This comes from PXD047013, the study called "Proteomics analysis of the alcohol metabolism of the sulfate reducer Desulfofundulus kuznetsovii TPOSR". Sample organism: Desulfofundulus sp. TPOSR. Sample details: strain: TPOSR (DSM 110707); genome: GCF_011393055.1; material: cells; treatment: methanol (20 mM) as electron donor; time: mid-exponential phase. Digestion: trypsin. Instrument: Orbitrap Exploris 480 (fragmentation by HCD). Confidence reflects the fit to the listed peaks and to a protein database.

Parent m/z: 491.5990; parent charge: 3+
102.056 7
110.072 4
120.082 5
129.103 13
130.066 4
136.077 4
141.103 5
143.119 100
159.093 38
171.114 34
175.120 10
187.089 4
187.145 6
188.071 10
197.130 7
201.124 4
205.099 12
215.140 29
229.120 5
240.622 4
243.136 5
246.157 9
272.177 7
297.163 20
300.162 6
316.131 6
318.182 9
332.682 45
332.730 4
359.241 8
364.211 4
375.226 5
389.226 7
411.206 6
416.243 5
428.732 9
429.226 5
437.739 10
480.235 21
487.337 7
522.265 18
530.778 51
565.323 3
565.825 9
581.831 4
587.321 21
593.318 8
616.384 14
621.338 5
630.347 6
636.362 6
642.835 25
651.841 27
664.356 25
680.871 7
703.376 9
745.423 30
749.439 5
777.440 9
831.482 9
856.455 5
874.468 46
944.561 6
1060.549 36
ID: AVEIWEEEKIAR
Estimated confidence: high, 99%
Close rivals: none
Modified residues: none; Molecular formula: C66H105N17O21; Calculated mass: 1471.7671 Da; Precursor mass error: +5.5 ppm; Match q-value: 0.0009; Precursor neutral mass: 1471.775 Da; Termini: one end was not made by the enzyme; Residues the ladder does not order: A1-V2
What each peak is: 102.056 (E immonium), 143.119 (a2), 159.093 (W immonium), 171.114 (b2), 175.120 (y1), 201.124 (int VE-CO), 215.140 (int EI-CO), 229.120 (int VE), 243.136 (int EI), 246.157 (y2), 316.131 (int WE), 359.241 (y3), 364.211 (y6-H2O^2), 428.732 (y7-H2O^2), 429.226 (y7-NH3^2), 437.739 (y7^2), 487.337 (y4), 522.265 (y8-NH3^2), 530.778 (y8^2), 587.321 (y9^2), 616.384 (y5), 642.835 (y10-H2O^2), 651.841 (y10^2), 745.423 (y6), 856.455 (y7-H2O), 874.468 (y7), 1060.549 (y8)